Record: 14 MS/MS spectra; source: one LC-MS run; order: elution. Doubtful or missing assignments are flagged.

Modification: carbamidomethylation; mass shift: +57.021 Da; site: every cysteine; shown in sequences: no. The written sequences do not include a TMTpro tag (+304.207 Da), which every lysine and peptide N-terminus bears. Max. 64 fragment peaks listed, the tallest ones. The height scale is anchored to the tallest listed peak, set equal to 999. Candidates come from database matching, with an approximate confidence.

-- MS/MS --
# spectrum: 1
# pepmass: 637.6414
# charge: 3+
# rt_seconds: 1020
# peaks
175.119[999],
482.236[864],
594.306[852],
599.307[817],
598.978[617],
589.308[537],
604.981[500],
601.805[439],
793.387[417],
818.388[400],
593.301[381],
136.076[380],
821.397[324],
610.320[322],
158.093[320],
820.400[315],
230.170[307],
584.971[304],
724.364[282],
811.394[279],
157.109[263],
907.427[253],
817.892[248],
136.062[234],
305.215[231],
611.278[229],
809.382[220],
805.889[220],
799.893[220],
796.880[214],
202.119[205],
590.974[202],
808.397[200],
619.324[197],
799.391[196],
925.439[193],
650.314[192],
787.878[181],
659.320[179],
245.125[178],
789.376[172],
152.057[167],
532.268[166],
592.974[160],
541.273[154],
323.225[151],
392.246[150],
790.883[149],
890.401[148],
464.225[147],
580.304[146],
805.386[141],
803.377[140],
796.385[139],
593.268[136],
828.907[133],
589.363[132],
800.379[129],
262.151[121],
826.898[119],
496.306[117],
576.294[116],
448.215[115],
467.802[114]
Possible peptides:
1. SSDRRNS(ph)LEGYSR | 0.65
2. SS(ph)DRRNSLEGYSR | 0.30
The doubt is over which residue is modified.
Assignments for the first candidate:
* 175.119 = y1
* 482.236 = y4
* 594.306 = b3
* 604.981 = precursor-H3PO4³⁺
* 793.387 = y7-H3PO4
* 136.076 = imm Y
* 610.320 = y10-H3PO4²⁺
* 158.093 = y1-NH3
* 724.364 = y6
* 157.109 = y1-H2O
* 907.427 = y8-H3PO4
* 305.215 = whole tag
* 611.278 = y5
* 245.125 = y2-NH3
* 532.268 = y9-H3PO4²⁺
* 392.246 = b1
* 464.225 = y4-H2O
* 593.268 = y5-H2O
* 262.151 = y2
* 576.294 = b3-H2O

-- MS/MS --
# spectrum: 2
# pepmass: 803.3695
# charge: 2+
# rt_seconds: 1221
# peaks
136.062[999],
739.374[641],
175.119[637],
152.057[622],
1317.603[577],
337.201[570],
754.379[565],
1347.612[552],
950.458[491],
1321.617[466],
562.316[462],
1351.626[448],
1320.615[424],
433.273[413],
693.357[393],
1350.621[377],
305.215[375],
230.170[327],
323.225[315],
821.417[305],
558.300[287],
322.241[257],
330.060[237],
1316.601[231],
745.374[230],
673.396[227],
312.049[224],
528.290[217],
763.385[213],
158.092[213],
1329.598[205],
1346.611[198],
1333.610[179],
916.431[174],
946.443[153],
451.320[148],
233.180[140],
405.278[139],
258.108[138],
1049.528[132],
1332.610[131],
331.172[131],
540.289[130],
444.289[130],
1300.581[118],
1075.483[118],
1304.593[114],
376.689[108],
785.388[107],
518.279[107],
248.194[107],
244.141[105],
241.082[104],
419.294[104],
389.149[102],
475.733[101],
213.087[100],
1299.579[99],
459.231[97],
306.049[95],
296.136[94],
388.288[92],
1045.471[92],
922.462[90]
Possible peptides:
1. QEMQEVQSS(ph)R | 0.95
2. QEMQEVQS(ph)SR | 0.05
The doubt is over which residue is modified.
Modified residues: phosphorylation on S9
Theoretical neutral mass: 1604.7190 Da
Precursor error: +3.4 ppm
Assignments for the first candidate:
* 175.119 = y1
* 754.379 = precursor-H3PO4²⁺
* 950.458 = b5
* 562.316 = b2
* 433.273 = b1
* 693.357 = b3
* 305.215 = whole tag
* 821.417 = b4
* 558.300 = y5-H3PO4
* 158.092 = y1-NH3
* 946.443 = y8-H3PO4
* 405.278 = a1
* 1049.528 = b6
* 331.172 = y3-H3PO4
* 1075.483 = y9-H3PO4
* 244.141 = y2-H3PO4
* 389.149 = internal EMQ
* 459.231 = y4-H3PO4
* 922.462 = a5

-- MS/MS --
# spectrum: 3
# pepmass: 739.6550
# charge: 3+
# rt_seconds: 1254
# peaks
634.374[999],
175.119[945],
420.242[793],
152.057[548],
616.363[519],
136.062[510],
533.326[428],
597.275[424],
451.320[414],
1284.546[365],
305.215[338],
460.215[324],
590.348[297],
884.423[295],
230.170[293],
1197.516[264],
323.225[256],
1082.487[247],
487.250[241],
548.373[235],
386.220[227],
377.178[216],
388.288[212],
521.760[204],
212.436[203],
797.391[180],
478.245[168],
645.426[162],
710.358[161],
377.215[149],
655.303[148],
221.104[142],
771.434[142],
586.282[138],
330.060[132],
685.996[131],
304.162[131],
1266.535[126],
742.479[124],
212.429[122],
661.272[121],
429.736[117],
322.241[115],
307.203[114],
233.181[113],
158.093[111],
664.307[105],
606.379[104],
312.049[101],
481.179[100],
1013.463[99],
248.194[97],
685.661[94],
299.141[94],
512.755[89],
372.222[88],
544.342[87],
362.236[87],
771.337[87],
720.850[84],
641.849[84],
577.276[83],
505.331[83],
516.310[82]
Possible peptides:
1. DLTHSDS(ph)ESSLHM(ox)SDR | 0.80
2. DLTHS(ph)DSESSLHM(ox)SDR | 0.15
The doubt is over which residue is modified.
Assignments for the first candidate:
* 634.374 = b3
* 175.119 = y1
* 420.242 = b1
* 616.363 = b3-H2O
* 533.326 = b2
* 597.275 = y5-CH4SO
* 305.215 = whole tag
* 460.215 = y4-CH4SO
* 884.423 = y8-CH4SO
* 487.250 = b6²⁺
* 386.220 = b4²⁺
* 377.178 = y3
* 521.760 = b7-H3PO4²⁺
* 797.391 = y7-CH4SO
* 478.245 = b6-H2O²⁺
* 710.358 = y6-CH4SO
* 377.215 = b4-H2O²⁺
* 771.434 = b4
* 586.282 = b8-H3PO4²⁺
* 661.272 = y5
* 429.736 = b5²⁺
* 158.093 = y1-NH3
* 606.379 = a3
* 1013.463 = y9-CH4SO
* 505.331 = a2

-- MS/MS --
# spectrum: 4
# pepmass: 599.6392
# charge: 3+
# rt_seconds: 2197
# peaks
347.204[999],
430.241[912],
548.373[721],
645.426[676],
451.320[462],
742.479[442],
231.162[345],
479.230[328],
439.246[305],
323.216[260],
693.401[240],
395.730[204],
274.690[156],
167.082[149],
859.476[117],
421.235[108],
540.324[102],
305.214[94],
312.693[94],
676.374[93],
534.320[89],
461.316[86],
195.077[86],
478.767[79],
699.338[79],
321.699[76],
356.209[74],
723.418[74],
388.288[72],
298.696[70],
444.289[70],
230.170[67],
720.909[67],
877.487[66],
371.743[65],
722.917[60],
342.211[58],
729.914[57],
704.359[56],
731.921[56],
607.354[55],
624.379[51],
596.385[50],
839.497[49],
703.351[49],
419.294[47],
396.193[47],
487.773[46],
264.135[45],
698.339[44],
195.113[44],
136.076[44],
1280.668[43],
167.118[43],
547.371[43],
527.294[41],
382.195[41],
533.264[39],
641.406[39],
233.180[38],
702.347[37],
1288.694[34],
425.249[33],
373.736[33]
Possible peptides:
1. RYS(ph)PS(ph)PPPK | 0.99
Modified residues: phosphorylation on S3 and phosphorylation on S5
Theoretical neutral mass: 1795.8920 Da
Precursor error: +2.1 ppm
Assignments:
* 347.204 = b3-H3PO4²⁺
* 548.373 = y2
* 645.426 = y3
* 451.320 = y1
* 742.479 = y4
* 231.162 = b1²⁺
* 479.230 = b5-H3PO4²⁺
* 323.216 = y3²⁺
* 693.401 = b3-H3PO4
* 395.730 = b4-H3PO4²⁺
* 274.690 = y2²⁺
* 305.214 = whole tag
* 312.693 = b2²⁺
* 461.316 = b1
* 371.743 = y4²⁺
* 607.354 = b2-NH3
* 624.379 = b2
* 596.385 = a2
* 396.193 = b3²⁺
* 195.113 = internal PP
* 136.076 = imm Y
* 167.118 = internal PP-CO

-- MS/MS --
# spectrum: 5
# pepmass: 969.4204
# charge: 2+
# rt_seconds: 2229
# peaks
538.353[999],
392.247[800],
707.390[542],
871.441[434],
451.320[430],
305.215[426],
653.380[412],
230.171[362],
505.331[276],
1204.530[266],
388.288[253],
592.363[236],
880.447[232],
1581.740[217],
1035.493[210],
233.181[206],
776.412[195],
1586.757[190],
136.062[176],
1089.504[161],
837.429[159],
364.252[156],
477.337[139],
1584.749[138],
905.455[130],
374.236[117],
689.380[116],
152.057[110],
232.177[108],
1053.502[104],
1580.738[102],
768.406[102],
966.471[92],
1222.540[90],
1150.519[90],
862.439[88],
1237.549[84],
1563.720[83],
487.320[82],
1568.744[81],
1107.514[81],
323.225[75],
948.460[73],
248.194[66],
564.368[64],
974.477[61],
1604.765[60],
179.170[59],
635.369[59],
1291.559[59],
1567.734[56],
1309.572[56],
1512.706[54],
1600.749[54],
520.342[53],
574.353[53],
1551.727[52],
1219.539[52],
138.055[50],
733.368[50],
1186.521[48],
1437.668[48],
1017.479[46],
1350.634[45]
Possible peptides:
1. SLSDS(ph)ES(ph)DDSK | 0.99
Modified residues: phosphorylation on S5 and phosphorylation on S7
Theoretical neutral mass: 1936.8201 Da
Precursor error: +3.2 ppm
Assignments:
* 538.353 = y2
* 392.247 = b1
* 707.390 = b4
* 451.320 = y1
* 305.215 = whole tag
* 653.380 = y3
* 505.331 = b2
* 592.363 = b3
* 776.412 = b5-H3PO4
* 837.429 = y5-H3PO4
* 364.252 = a1
* 477.337 = a2
* 905.455 = b6-H3PO4
* 689.380 = b4-H2O
* 768.406 = y4
* 966.471 = y6-H3PO4
* 487.320 = b2-H2O
* 564.368 = a3
* 635.369 = y3-H2O
* 520.342 = y2-H2O
* 574.353 = b3-H2O

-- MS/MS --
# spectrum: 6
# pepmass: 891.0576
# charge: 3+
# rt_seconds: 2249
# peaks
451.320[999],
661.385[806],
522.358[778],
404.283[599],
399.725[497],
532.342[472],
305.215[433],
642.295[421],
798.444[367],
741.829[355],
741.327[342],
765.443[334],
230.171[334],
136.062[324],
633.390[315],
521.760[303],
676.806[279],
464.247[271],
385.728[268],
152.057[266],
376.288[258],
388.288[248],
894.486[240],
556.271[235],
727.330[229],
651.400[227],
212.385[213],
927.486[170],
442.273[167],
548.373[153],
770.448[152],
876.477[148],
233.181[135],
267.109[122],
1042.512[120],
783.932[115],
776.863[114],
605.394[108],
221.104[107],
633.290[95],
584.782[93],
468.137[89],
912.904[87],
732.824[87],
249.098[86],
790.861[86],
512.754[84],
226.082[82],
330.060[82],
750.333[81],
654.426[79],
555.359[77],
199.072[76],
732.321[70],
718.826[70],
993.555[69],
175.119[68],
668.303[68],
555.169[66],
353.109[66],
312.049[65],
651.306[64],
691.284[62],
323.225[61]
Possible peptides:
1. HLDQIM(ox)MCS(ph)MY(ph)GICK | 0.40
2. HLDQIMM(ox)CS(ph)MY(ph)GICK | 0.35
3. HLDQIMMCS(ph)M(ox)Y(ph)GICK | 0.15
The doubt is over which residue is modified.
Assignments for the first candidate:
* 451.320 = y1
* 399.725 = b4²⁺
* 305.215 = whole tag
* 798.444 = b4
* 442.273 = b1
* 770.448 = a4
* 555.359 = b2

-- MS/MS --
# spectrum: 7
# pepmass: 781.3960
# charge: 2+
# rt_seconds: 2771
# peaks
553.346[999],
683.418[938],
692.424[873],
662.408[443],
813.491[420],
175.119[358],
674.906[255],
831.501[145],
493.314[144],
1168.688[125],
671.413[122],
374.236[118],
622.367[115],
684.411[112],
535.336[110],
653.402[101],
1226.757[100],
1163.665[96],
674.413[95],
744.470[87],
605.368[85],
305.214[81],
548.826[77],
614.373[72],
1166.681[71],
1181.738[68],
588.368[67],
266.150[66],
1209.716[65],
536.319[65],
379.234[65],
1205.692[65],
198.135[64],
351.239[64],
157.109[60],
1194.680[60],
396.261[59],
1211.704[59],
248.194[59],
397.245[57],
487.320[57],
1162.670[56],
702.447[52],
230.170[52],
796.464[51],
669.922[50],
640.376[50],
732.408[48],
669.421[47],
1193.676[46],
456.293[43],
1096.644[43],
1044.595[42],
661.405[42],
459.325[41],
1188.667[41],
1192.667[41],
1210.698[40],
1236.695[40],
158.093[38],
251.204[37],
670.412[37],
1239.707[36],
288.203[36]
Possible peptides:
1. S(ph)LTRS(ph)PPAIR | 0.90
2. SLT(ph)RS(ph)PPAIR | 0.10
The doubt is over which residue is modified.
Modified residues: phosphorylation on S1 and phosphorylation on S5
Theoretical neutral mass: 1560.7751 Da
Precursor error: +1.5 ppm
Assignments for the first candidate:
* 553.346 = y5
* 175.119 = y1
* 622.367 = y6-H3PO4
* 744.470 = b4-H3PO4
* 305.214 = whole tag
* 588.368 = b3-H3PO4
* 266.150 = internal PPA
* 536.319 = y5-NH3
* 379.234 = internal PPAI
* 157.109 = y1-H2O
* 487.320 = b2-H3PO4
* 732.408 = precursor-H3PO4²⁺
* 456.293 = y4
* 158.093 = y1-NH3
* 288.203 = y2

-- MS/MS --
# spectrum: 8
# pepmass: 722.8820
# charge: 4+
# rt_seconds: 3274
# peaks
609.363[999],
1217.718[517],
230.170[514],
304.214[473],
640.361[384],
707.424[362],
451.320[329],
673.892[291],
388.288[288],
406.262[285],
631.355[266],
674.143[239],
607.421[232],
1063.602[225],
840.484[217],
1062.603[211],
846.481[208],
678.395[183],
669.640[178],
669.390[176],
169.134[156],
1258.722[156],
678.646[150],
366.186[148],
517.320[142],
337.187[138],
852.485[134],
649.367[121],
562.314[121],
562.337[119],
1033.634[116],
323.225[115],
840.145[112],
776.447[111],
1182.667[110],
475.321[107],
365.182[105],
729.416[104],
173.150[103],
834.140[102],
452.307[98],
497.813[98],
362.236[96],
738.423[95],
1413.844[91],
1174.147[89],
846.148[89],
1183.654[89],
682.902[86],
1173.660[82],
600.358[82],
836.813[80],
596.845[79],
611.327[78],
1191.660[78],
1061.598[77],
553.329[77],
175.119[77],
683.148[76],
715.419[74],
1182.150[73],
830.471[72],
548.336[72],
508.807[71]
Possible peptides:
1. TSS(ph)KESS(ph)PVPSPTLDRK | 0.45
2. TS(ph)SKESS(ph)PVPSPTLDRK | 0.40
3. TSS(ph)KES(ph)SPVPSPTLDRK | 0.05
4. TS(ph)SKES(ph)SPVPSPTLDRK | 0.05
The doubt is over which residue is modified.
Assignments for the first candidate:
* 609.363 = y8²⁺
* 1217.718 = y8
* 304.214 = y2²⁺
* 707.424 = y10²⁺
* 451.320 = y1
* 406.262 = b1
* 607.421 = y2
* 517.320 = y6²⁺
* 562.314 = b3-H3PO4
* 562.337 = b5-H3PO4²⁺
* 1033.634 = y6
* 497.813 = b4-H3PO4²⁺
* 1413.844 = y10
* 600.358 = y8-H2O²⁺
* 611.327 = b5²⁺
* 508.807 = y6-NH3²⁺

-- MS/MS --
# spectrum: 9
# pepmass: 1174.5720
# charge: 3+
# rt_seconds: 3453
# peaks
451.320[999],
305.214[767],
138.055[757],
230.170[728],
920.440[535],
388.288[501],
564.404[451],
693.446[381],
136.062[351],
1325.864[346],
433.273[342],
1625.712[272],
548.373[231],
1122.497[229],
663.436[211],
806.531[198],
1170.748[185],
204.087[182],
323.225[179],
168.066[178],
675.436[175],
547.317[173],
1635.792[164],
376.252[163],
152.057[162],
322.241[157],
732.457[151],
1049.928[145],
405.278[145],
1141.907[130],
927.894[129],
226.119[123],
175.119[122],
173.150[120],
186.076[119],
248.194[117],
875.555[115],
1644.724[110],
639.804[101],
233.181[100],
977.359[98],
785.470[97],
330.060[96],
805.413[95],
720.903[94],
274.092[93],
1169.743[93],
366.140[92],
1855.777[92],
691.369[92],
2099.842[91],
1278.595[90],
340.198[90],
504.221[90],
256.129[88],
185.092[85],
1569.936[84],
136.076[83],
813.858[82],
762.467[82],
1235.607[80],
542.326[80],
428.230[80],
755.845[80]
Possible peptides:
1. QNGSNDSDRYS(ph)DNDEDSKIELK | 0.99
Modified residues: phosphorylation on S11
Theoretical neutral mass: 3520.6777 Da
Precursor error: +4.7 ppm
Assignments:
* 451.320 = y1
* 305.214 = whole tag
* 920.440 = b6
* 564.404 = y2
* 693.446 = y3
* 1325.864 = y6
* 433.273 = b1
* 1625.712 = b12-H3PO4
* 1122.497 = b8
* 663.436 = y6²⁺
* 806.531 = y4
* 675.436 = y3-H2O
* 547.317 = b2
* 1049.928 = b16-H3PO4²⁺
* 405.278 = a1
* 1141.907 = precursor-H3PO4³⁺
* 927.894 = b14-H3PO4²⁺
* 639.804 = b9²⁺
* 785.470 = y8²⁺
* 805.413 = b5
* 691.369 = b4
* 1278.595 = b9
* 1569.936 = y8
* 136.076 = imm Y
* 762.467 = internal SKIE
* 755.845 = b11-H3PO4²⁺

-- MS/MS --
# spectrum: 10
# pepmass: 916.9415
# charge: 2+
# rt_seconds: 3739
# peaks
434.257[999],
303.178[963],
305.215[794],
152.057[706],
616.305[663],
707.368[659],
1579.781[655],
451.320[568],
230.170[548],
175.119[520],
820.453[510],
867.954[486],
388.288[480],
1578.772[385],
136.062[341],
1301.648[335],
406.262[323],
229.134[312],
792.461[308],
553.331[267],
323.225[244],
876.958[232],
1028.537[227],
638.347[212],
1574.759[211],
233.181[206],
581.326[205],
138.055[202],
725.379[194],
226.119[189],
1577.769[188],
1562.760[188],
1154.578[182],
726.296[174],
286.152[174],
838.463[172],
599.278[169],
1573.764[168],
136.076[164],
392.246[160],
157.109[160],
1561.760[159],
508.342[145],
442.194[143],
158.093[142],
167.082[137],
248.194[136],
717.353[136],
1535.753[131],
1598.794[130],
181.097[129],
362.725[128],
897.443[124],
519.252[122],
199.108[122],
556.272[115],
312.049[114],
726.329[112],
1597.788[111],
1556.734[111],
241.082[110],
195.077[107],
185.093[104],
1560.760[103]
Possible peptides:
1. EFGSLPT(ph)TPSEQR | 0.85
2. EFGSLPTT(ph)PSEQR | 0.10
The doubt is over which residue is modified.
Modified residues: phosphorylation on T7
Theoretical neutral mass: 1831.8678 Da
Precursor error: +0.4 ppm
Assignments for the first candidate:
* 434.257 = b1
* 303.178 = y2
* 305.215 = whole tag
* 616.305 = y5
* 707.368 = b4-H2O
* 175.119 = y1
* 820.453 = b5-H2O
* 867.954 = precursor-H3PO4²⁺
* 1301.648 = y12-H3PO4
* 406.262 = a1
* 553.331 = a2
* 638.347 = b3
* 581.326 = b2
* 725.379 = b4
* 1154.578 = y11-H3PO4
* 286.152 = y2-NH3
* 838.463 = b5
* 599.278 = y5-NH3
* 157.109 = y1-H2O
* 442.194 = internal PSEQ
* 158.093 = y1-NH3
* 167.082 = internal PS-H2O
* 717.353 = y6
* 181.097 = internal TP-H2O
* 897.443 = y8-H3PO4
* 519.252 = y4
* 199.108 = internal TP
* 185.093 = internal PS

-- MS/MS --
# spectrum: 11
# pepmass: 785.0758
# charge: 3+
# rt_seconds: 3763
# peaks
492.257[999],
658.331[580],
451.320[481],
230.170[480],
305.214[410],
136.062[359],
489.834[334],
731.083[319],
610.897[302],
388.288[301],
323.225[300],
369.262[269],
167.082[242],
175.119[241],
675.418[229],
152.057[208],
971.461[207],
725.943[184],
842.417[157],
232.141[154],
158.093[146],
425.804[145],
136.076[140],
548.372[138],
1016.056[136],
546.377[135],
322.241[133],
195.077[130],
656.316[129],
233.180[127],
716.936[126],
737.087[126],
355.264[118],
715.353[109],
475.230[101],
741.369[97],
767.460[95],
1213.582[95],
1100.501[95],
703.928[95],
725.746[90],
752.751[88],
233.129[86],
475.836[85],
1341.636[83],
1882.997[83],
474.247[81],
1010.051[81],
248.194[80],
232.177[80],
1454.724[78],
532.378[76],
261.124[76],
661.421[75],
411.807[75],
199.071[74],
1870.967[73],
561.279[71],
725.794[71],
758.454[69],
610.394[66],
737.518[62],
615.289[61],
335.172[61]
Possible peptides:
1. KLQLEETM(ox)PS(ph)PYGR | 0.99
Modified residues: oxidation on M8 and phosphorylation on S10
Theoretical neutral mass: 2352.2046 Da
Precursor error: +0.4 ppm
Assignments:
* 492.257 = y4
* 658.331 = y6-H3PO4
* 305.214 = whole tag
* 489.834 = b3²⁺
* 610.897 = b5²⁺
* 369.262 = b1²⁺
* 175.119 = y1
* 675.418 = b6²⁺
* 725.943 = b7²⁺
* 232.141 = y2
* 158.093 = y1-NH3
* 425.804 = b2²⁺
* 136.076 = imm Y
* 546.377 = b4²⁺
* 716.936 = b7-H2O²⁺
* 475.230 = y4-NH3
* 474.247 = y4-H2O
* 561.279 = y5-H3PO4
* 737.518 = b1

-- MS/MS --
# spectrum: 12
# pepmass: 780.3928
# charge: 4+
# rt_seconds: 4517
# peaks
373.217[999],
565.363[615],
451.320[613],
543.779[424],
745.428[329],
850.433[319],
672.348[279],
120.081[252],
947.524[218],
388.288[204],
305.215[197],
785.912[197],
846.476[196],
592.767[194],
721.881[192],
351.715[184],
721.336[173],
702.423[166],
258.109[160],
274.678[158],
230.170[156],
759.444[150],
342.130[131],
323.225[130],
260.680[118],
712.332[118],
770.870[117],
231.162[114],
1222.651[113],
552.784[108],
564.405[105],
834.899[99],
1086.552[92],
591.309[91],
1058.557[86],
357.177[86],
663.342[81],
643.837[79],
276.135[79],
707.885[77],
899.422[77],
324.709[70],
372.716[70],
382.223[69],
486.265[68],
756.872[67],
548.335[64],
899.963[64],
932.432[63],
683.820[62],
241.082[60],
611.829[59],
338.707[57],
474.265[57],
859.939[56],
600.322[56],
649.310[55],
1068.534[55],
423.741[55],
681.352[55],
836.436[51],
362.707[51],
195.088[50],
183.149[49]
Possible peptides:
1. RSQS(ph)PEDLSGVQEVFQTSGHNK | 0.99
Modified residues: phosphorylation on S4
Theoretical neutral mass: 3117.5378 Da
Precursor error: +1.4 ppm
Assignments:
* 373.217 = b4-H3PO4²⁺
* 565.363 = y2
* 451.320 = y1
* 543.779 = b7-H3PO4²⁺
* 745.428 = b4-H3PO4
* 850.433 = b13-H3PO4²⁺
* 672.348 = b10-H3PO4²⁺
* 120.081 = imm F
* 947.524 = y6
* 305.215 = whole tag
* 785.912 = b12-H3PO4²⁺
* 846.476 = y5
* 592.767 = b7²⁺
* 721.881 = b11-H3PO4²⁺
* 351.715 = y3²⁺
* 721.336 = b10²⁺
* 702.423 = y3
* 258.109 = internal QE
* 274.678 = b2²⁺
* 759.444 = y4
* 342.130 = internal PED
* 712.332 = b10-H2O²⁺
* 770.870 = b11²⁺
* 231.162 = b1²⁺
* 1222.651 = y8
* 834.899 = b12²⁺
* 1086.552 = b7-H3PO4
* 1058.557 = y7-NH3
* 357.177 = internal VQE
* 643.837 = b9-H3PO4²⁺
* 276.135 = internal FQ
* 899.422 = b13²⁺
* 486.265 = b6-H3PO4²⁺
* 548.335 = y2-NH3
* 899.963 = b14-H3PO4²⁺
* 683.820 = b9-H2O²⁺
* 611.829 = y8²⁺
* 338.707 = b3²⁺
* 474.265 = y6²⁺
* 600.322 = b8-H3PO4²⁺
* 649.310 = b8²⁺
* 423.741 = y5²⁺
* 195.088 = internal GH

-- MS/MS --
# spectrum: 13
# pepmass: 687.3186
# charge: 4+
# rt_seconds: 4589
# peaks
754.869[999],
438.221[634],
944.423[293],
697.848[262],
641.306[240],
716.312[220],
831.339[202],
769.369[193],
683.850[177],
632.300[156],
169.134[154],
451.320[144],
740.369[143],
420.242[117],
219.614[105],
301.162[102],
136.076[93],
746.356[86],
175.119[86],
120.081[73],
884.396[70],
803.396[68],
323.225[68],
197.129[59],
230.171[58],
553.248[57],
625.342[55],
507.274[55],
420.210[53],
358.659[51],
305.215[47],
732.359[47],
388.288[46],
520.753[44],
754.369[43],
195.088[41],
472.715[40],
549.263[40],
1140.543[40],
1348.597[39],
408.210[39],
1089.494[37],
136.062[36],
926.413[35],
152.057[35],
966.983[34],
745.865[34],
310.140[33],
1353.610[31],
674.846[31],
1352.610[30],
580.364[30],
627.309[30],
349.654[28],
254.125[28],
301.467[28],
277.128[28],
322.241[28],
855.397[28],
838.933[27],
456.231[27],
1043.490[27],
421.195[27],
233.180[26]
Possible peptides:
1. DSFDDRGPSLNPVLDYDHGS(ph)R | 0.99
Modified residues: phosphorylation on S20
Theoretical neutral mass: 2745.2356 Da
Precursor error: +3.5 ppm
Assignments:
* 754.869 = b11²⁺
* 438.221 = y4-H3PO4
* 944.423 = y8-H3PO4
* 697.848 = b10²⁺
* 641.306 = b9²⁺
* 716.312 = y6-H3PO4
* 831.339 = y7-H3PO4
* 769.369 = b4
* 632.300 = b9-H2O²⁺
* 169.134 = internal PV-CO
* 420.242 = b1
* 219.614 = y4-H3PO4²⁺
* 301.162 = y3-H3PO4
* 136.076 = imm Y
* 746.356 = b11-NH3²⁺
* 175.119 = y1
* 120.081 = imm F
* 884.396 = b5
* 803.396 = b12²⁺
* 197.129 = internal PV
* 553.248 = y5-H3PO4
* 507.274 = b2
* 358.659 = y6-H3PO4²⁺
* 305.215 = whole tag
* 520.753 = b6²⁺
* 195.088 = internal HG
* 472.715 = y8-H3PO4²⁺
* 549.263 = b7²⁺
* 1140.543 = y10-H3PO4
* 966.983 = b15²⁺
* 745.865 = b11-H2O²⁺
* 277.128 = y5-H3PO4²⁺
* 1043.490 = y9-H3PO4

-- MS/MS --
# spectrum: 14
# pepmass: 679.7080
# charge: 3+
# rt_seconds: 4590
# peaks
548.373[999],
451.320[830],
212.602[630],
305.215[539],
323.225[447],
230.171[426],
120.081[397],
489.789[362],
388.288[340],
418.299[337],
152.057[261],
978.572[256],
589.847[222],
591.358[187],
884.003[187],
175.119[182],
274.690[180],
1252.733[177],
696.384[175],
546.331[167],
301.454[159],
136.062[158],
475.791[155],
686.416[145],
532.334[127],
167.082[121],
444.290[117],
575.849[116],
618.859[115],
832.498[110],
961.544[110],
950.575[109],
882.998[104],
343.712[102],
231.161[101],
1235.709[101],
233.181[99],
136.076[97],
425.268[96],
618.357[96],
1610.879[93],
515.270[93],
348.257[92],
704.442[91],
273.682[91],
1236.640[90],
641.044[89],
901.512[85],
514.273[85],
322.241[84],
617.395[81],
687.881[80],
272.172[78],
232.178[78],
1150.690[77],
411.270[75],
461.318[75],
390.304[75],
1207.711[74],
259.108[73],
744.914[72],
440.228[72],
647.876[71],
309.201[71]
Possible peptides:
1. RFIQELSGSS(ph)PK | 0.98
Modified residues: phosphorylation on S10
Theoretical neutral mass: 2036.0953 Da
Precursor error: +3.4 ppm
Assignments:
* 548.373 = y2
* 451.320 = y1
* 305.215 = whole tag
* 120.081 = imm F
* 489.789 = b5²⁺
* 978.572 = b5
* 589.847 = b7²⁺
* 591.358 = b2-NH3
* 274.690 = y2²⁺
* 696.384 = b10-H3PO4²⁺
* 546.331 = b6²⁺
* 618.859 = b8²⁺ 13C
* 832.498 = b4-NH3
* 961.544 = b5-NH3
* 950.575 = a5
* 231.161 = b1²⁺
* 1235.709 = b8
* 425.268 = b4²⁺
* 618.357 = b8²⁺
* 704.442 = b3-NH3
* 617.395 = y3-H3PO4
* 461.318 = b1
* 1207.711 = a8
* 744.914 = b11-H3PO4²⁺
* 309.201 = y3-H3PO4²⁺

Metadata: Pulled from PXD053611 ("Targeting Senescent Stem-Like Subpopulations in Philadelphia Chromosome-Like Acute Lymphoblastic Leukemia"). The material is from Mus musculus. The study looks for mechanisms of therapeutic escape in CRLF2-rearranged Ph-like acute lymphoblastic leukemia patient-derived xenografts treated in vivo with the JAK inhibitor ruxolitinib. Leukemia cells harvested at five treatment timepoints from two xenograft models were combined in one TMT16 phosphoproteomics pool. The pool was fractionated, and each run is one fraction. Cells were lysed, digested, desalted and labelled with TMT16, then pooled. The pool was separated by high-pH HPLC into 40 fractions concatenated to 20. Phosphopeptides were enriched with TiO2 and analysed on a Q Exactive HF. For digestion, trypsin was used. Note that the data were acquired on Q Exactive HF with HCD fragmentation.